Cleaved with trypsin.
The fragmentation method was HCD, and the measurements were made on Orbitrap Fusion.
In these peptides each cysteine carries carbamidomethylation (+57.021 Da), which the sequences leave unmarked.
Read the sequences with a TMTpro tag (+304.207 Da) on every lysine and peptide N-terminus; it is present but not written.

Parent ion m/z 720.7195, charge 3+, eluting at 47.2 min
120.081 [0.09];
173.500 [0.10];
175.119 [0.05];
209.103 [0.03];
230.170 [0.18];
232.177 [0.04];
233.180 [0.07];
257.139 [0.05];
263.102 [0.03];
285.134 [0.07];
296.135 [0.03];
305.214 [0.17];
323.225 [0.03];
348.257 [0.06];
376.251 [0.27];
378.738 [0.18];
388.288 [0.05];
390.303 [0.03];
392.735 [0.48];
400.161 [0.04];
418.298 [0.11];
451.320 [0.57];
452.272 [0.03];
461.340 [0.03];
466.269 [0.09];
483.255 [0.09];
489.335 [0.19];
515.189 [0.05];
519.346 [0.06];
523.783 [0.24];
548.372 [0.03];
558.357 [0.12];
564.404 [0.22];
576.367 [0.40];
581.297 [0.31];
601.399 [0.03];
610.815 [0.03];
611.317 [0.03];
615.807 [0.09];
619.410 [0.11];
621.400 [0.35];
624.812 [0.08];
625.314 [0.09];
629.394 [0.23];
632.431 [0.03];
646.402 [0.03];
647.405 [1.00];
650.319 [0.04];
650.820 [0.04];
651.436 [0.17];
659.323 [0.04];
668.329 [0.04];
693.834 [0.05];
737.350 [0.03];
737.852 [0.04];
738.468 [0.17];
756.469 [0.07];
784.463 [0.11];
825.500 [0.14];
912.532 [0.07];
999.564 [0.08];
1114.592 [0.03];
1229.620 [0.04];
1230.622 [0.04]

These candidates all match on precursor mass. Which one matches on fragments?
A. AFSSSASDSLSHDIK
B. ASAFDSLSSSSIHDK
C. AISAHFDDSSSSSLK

Answer: C (AISAHFDDSSSSSLK). The matched b and y ions number 4 for A, 3 for B and 20 for C.

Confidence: confident
Identified fragments: 120.08 (F immonium), 209.10 (int(AH)), 257.14 (int(HF-28)), 263.10 (int(FD)), 285.13 (int(HF)), 296.14 (int(SAH)), 305.21 (tag ion), 348.26 (a1), 376.25 (b1), 392.74 (b5^2+), 400.16 (int(HFD)), 451.32 (y1), 461.34 (a2), 466.27 (b6^2+), 489.34 (b2), 515.19 (int(HFDD)), 523.78 (b7^2+), 548.37 (a3), 558.36 (b3-18), 564.40 (y2), 576.37 (b3), 581.30 (b8^2+), 615.81 (b9-18^2+), 619.41 (a4), 624.81 (b9^2+), 625.31 (b9^2+ iso1), 629.39 (b4-18), 647.41 (b4), 651.44 (y3), 659.32 (b10-18^2+), 668.33 (b10^2+), 738.47 (y4), 756.47 (a5), 784.46 (b5), 825.50 (y5), 912.53 (y6), 999.56 (y7), 1114.59 (y8), 1229.62 (y9), 1230.62 (y9 iso1)